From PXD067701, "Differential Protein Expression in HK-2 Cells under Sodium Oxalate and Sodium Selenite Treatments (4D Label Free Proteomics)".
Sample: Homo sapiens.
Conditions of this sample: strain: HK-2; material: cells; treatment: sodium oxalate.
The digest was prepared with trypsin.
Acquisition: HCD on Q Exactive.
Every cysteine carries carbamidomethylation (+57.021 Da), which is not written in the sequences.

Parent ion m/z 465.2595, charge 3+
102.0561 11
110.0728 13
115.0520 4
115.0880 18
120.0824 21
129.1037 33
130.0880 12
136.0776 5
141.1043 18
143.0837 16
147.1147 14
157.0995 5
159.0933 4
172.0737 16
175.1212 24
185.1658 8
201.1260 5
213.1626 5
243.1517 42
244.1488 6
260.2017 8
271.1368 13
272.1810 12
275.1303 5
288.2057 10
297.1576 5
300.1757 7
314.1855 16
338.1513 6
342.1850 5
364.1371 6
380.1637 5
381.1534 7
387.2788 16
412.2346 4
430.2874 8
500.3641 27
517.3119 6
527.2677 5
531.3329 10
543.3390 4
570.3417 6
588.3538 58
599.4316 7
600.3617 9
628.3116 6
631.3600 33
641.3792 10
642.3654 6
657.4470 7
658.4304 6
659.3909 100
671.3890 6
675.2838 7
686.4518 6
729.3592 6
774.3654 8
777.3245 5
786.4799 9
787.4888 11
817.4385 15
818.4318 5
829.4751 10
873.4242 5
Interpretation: QHDPETSVLVLR
Probability: 0.99
Formula: C60H100N18O20
Monoisotopic mass: 1392.7361 Da
Precursor error: +14.7 ppm
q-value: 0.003
Species: Homo sapiens
Precursor neutral mass: 1392.757 Da
Specificity: one end was not made by the enzyme
Assigned peaks: 175.1212: y1, 288.2057: y2, 387.2788: y3, 500.3641: y4, 599.4316: y5, 686.4518: y6, 787.4888: y7, 381.1534: b3, 777.3245: b7-H2O, 102.0561: imm E, 110.0728: imm H